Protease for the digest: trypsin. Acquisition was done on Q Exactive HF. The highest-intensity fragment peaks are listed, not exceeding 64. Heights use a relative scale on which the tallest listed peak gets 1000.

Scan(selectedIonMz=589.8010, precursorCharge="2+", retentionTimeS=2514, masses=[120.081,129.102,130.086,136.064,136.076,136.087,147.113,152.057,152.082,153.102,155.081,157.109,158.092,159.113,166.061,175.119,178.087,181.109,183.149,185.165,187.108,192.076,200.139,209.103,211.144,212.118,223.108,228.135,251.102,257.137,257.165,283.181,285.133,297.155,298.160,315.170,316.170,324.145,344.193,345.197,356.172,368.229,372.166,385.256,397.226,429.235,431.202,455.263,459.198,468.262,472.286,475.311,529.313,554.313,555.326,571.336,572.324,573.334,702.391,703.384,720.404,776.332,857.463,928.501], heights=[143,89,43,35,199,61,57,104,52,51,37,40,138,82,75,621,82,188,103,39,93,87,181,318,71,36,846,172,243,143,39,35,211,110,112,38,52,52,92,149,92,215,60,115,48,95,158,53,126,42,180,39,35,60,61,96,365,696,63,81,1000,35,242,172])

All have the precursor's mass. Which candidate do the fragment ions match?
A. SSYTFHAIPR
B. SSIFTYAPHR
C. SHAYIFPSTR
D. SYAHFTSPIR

Best fit: D

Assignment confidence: 99%
Annotation: y6+ (720.40); a2+ (223.11); y5+ (573.33); y1+ (175.12); int AH (209.10); b2+ (251.10); y7+ (857.46); y3-NH3+ (368.23); int HF (285.13); imm Y (136.08); int AH-CO (181.11); y4+ (472.29); y8+ (928.50); a4+ (431.20); imm F (120.08); y1-NH3+ (158.09); b4+ (459.20); y3+ (385.26); int PI-CO (183.15); y7++ (429.24); int AHF (356.17); y6-NH3+ (703.38); int PI (211.14); y6-H2O+ (702.39); y5-H2O+ (555.33); int YAH (372.17); y4-NH3+ (455.26); y1-H2O+ (157.11); b7-H2O+ (776.33)